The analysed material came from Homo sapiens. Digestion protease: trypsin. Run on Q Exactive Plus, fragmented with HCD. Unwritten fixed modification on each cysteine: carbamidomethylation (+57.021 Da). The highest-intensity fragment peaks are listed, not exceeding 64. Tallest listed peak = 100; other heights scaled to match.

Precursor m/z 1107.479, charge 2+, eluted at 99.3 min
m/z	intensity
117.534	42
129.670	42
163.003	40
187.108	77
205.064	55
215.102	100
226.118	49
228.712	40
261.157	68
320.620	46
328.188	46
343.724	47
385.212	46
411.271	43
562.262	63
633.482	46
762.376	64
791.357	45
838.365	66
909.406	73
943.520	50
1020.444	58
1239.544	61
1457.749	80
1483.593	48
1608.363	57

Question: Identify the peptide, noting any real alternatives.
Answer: DVLGM(ox)AQDEMAQAFEDWNK
ID confidence: probable, 95%

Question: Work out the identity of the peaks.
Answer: 261.16 is y2; 562.26 is y4; 838.37 is y6; 909.41 is y7; 1239.54 is y10; 1483.59 is y12; 215.10 is b2; 328.19 is b3; 385.21 is b4; 1020.44 is y8-NH3; 187.11 is a2; 205.06 is GM(ox) internal